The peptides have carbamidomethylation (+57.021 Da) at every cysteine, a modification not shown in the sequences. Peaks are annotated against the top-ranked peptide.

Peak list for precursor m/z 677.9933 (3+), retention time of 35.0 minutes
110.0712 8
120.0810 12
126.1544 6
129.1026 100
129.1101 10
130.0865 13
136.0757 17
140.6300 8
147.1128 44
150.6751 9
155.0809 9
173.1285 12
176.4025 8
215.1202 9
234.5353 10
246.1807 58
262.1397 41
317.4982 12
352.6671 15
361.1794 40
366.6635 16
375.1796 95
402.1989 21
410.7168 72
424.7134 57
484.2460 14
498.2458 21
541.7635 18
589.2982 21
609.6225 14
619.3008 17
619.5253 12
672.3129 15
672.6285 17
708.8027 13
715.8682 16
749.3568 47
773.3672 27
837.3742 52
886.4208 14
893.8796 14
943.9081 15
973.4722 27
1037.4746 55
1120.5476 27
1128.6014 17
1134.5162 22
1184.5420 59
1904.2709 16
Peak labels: y1 +K = 147.1128 | y2 +V = 246.1807 | y5 +EED = 619.3008 | y7 +AM[Oxidation] = 837.3742 | y9 +SL = 1037.4746 | y10 +F = 1184.5420 | b6 = 749.3568 | b6^2 = 375.1796 | b7^2 +V = 424.7134 | b8^2 +F = 498.2458 | b9^2 +S = 541.7635 | y1-H2O = 129.1026 | y1-NH3 = 130.0865 | y7-CH4SO = 773.3672 | y10-CH4SO = 1120.5476 | y16-NH3^2 = 943.9081 | b6-NH3^2 = 366.6635 | b10-H2O^2 = 589.2982 | precursor-NH3^3 = 672.3129 | Imm-H = 110.0712 | Imm-F = 120.0810
Possible sequences: {"KMSHQHVFSLAM[Oxidation]EEDVK": "99%"}
Error: +1.3 ppm; Explained intensity: 61%; Backbone bonds with an ion: 8 of 16; Protein match: Zinc finger protein 704 (ZNF704, Q6ZNC4); Residues: 17-33; Observed mass: 2030.958 Da; Order not fixed by the main ion series: K1-H6, A11-M12, E13-D15

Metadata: Species sampled: Homo sapiens. Proteolytic enzyme: trypsin. Fragmentation: HCD.